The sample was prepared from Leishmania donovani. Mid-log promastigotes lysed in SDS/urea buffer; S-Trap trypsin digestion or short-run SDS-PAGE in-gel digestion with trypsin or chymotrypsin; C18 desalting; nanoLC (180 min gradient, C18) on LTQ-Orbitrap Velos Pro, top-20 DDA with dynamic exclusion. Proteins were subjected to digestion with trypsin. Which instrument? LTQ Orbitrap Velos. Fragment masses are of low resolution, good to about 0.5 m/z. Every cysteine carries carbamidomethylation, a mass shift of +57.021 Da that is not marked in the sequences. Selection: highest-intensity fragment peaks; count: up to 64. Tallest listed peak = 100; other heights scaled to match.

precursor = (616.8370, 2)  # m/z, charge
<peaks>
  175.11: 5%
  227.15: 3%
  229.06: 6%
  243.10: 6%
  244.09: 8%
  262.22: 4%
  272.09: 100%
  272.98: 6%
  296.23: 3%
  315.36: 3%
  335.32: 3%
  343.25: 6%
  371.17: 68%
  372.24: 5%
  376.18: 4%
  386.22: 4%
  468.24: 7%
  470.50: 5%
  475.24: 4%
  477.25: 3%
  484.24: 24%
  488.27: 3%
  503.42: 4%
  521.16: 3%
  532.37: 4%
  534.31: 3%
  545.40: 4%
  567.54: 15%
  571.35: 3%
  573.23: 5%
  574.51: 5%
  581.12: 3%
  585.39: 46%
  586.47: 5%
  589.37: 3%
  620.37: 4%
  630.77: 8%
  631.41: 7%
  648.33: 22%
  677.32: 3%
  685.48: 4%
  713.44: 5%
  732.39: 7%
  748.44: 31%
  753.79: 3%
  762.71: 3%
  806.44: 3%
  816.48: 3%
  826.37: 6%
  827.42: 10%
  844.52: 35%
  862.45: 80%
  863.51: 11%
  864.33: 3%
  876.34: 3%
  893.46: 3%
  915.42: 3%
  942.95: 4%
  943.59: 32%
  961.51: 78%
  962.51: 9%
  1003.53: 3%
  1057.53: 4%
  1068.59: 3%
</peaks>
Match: DGVVNYTLVPR [confident, 99%]
PTMs: none; Molecular formula: C55H89N15O17; Monoisotopic mass: 1231.6561 Da; Precursor mass error: +2.7 ppm; Bond coverage: 6 of 10; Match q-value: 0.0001; Protein's organism: Leishmania donovani; Observed mass: 1231.659 Da; Order not fixed by the main ion series: D1-V3, L8-P10
Peak assignments: 175.11 = y1, 244.09 = a3, 272.09 = b3 or y2, 343.25 = a4, 371.17 = y3 or b4, 468.24 = b5-NH3, 484.24 = y4, 585.39 = y5, 586.47 = y5 isotope, 648.33 = b6, 732.39 = b7-NH3, 748.44 = y6, 862.45 = y7, 863.51 = y7 isotope, 961.51 = y8, 962.51 = y8 isotope